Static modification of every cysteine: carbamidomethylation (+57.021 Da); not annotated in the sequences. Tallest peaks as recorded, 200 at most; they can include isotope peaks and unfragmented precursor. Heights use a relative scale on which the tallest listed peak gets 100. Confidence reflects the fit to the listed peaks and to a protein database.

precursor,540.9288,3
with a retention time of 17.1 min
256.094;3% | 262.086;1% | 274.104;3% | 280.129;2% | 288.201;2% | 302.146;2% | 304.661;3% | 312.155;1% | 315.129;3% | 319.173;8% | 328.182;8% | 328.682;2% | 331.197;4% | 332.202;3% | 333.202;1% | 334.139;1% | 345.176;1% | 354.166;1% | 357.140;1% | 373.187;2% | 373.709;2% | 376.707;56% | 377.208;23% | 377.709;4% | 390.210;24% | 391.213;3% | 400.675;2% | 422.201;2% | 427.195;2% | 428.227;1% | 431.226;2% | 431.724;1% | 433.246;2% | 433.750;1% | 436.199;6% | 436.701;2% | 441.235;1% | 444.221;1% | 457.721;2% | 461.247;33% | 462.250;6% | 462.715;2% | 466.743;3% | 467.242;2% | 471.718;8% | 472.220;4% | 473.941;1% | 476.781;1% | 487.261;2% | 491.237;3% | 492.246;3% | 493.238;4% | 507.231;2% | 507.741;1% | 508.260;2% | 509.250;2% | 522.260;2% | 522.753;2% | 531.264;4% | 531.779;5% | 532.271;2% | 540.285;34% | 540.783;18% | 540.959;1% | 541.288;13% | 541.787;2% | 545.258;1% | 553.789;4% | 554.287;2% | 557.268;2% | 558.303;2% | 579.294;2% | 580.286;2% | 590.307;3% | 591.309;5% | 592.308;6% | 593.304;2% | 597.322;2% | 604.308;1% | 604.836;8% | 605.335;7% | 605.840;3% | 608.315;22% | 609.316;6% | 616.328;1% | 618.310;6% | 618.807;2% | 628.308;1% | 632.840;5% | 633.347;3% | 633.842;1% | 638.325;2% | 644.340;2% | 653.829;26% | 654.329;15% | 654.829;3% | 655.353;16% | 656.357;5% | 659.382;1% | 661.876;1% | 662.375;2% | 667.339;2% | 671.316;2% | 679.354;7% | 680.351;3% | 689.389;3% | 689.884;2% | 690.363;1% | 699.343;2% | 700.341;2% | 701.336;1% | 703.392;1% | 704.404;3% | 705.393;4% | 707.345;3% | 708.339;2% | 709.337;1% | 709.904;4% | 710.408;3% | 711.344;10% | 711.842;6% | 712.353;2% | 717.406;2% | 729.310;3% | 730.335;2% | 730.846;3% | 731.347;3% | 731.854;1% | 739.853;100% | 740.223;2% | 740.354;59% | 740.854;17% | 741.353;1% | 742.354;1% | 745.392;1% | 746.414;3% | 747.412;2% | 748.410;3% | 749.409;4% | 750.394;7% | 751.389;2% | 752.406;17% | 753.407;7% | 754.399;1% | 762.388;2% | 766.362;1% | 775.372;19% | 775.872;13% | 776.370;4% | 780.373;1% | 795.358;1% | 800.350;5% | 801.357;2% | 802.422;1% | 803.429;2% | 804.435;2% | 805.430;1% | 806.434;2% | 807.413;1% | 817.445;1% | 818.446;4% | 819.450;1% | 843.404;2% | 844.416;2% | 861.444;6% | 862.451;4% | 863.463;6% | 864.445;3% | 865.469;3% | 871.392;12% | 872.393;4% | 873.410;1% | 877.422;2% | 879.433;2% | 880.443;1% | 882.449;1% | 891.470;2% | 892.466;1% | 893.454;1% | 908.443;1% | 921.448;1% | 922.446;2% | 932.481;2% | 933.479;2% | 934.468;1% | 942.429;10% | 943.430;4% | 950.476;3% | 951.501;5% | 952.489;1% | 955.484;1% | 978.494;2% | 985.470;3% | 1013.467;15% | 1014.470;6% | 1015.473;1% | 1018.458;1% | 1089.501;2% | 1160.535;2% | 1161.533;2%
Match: AAGDAERAEAAFAASGR (prob. 0.99)
Precursor mass error: -0.4 ppm | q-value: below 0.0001 | Protein match: DEAD/DEAH box helicase (MXAN_4864, Q1D2V0) | Species: Myxococcus xanthus | Order taken from the database: S15-R17
Matched peaks:
302.146 y3-NH3
304.661 y6^2+
315.129 b4
319.173 y3
373.187 y4-NH3
390.210 y4
391.213 y4 13C
427.195 b9-H2O^2+
428.227 int(AERA)
436.199 b9^2+
436.701 b9^2+ 13C
444.221 y5-NH3
461.247 y5
462.250 y5 13C
462.715 b10-H2O^2+
471.718 b10^2+
472.220 b10^2+ 13C
507.231 b11^2+
553.789 y11^2+
554.287 y11^2+ 13C
590.307 y6-H2O
608.315 y6
609.316 y6 13C
618.310 y12^2+
618.807 y12^2+ 13C
653.829 y13^2+
654.329 y13^2+ 13C
654.829 y13^2+ 13C2
671.316 b7
679.354 y7
711.344 y14^2+
711.842 y14^2+ 13C
730.846 y15-H2O^2+
731.347 y15-NH3^2+
731.854 y15-NH3^2+ 13C
739.853 y15^2+
740.354 y15^2+ 13C
740.854 y15^2+ 13C2
741.353 y15^2+ 13C3
742.354 b8
750.394 y8
766.362 y16-H2O^2+
775.372 y16^2+
775.872 y16^2+ 13C
776.370 y16^2+ 13C2
871.392 b9
872.393 b9 13C
879.433 y9
880.443 y9 13C
942.429 b10
943.430 b10 13C
950.476 y10
985.470 a11
1013.467 b11
1014.470 b11 13C
1015.473 b11 13C2
1160.535 b12
1161.533 b12 13C

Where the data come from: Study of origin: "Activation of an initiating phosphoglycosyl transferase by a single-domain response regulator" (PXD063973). The sample originates from Myxococcus xanthus DK 1622. Sample details: strain: DK1622 background; material: cells. Digest: trypsin. The instrument in this experiment was Orbitrap Exploris 480; ions were fragmented by HCD.